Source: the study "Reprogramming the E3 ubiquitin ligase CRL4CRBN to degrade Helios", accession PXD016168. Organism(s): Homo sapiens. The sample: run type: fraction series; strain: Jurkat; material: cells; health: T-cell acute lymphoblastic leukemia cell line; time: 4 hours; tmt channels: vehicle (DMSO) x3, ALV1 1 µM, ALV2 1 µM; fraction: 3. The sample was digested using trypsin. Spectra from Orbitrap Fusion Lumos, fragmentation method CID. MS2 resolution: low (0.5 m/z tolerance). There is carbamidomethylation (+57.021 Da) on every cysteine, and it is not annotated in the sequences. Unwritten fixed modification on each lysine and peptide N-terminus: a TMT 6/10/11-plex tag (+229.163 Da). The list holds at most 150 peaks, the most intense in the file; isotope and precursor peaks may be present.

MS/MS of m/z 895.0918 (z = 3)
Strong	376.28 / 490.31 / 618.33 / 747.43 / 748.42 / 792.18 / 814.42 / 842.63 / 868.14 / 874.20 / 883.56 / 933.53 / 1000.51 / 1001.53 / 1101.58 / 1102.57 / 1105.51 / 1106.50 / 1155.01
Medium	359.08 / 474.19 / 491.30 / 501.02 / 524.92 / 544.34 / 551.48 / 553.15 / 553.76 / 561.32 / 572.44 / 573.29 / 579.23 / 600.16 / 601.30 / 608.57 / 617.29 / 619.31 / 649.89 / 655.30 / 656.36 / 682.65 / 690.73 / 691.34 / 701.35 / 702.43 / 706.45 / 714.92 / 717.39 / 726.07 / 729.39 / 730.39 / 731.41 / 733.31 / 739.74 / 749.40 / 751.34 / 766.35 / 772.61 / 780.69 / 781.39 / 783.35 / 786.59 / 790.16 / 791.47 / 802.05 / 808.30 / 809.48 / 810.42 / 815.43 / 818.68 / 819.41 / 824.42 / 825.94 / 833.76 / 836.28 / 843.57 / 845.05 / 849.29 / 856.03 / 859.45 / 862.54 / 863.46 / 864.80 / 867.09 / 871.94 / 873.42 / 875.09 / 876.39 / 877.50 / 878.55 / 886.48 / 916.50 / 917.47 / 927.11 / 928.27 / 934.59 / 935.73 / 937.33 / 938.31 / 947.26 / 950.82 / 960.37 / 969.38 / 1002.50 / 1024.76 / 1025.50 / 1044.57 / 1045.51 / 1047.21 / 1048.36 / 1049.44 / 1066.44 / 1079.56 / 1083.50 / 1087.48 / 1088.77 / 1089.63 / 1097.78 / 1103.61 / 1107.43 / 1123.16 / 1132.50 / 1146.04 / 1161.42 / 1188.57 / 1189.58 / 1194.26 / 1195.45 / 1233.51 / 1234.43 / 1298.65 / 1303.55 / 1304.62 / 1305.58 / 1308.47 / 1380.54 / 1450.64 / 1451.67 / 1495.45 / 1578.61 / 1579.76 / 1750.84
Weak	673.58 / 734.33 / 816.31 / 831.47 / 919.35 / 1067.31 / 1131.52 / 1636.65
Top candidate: DNLT(+27.99)LWTSDM(+15.99)QGDGEEQNK (0.85); another sequence or form (0.15)
Molecular formula: C106[13C]8H177N27[15N]2O43S | Bond coverage: 15 of 18 | Protein match: 14-3-3 protein epsilon (YWHAE, P62258) | Precursor neutral mass: 2682.254 Da | Stretches of unproven order: D1-L3, G14-E15
Peaks accounted for: 376.28 [y1], 490.31 [y2], 618.33 [y3], 747.43 [y4], 933.53 [y6], 1048.36 [y7], 1105.51 [y8], 1233.51 [y9], 617.29 [y9++], 1380.54 [y10], 690.73 [y10++], 792.18 [y12++], 842.63 [y13++], 935.73 [y14++], 572.44 [b3], 701.35 [b4], 814.42 [b5], 1000.51 [b6], 1101.58 [b7], 1188.57 [b8], 1303.55 [b9], 1450.64 [b10], 1578.61 [b11], 790.16 [b11++], 818.68 [b12++], 1750.84 [b13], 969.38 [b15++], 1097.78 [b17++], 729.39 [y4-H2O], 730.39 [y4-NH3], 859.45 [y5-NH3], 1087.48 [y8-H2O], 1083.50 [b7-H2O], 867.09 [b13-H2O++], 544.34 [a3], 876.39 [y5 or b13++], 491.30 [y2 iso1], 573.29 [b3 iso1], 619.31 [y3 iso1], 702.43 [b4 iso1], 815.43 [b5 iso1], 934.59 [y6 iso1], 1049.44 [y7 iso1], 1102.57 [b7 iso1], 1106.50 [y8 iso1], 1304.62 [b9 iso1], 1579.76 [b11 iso1]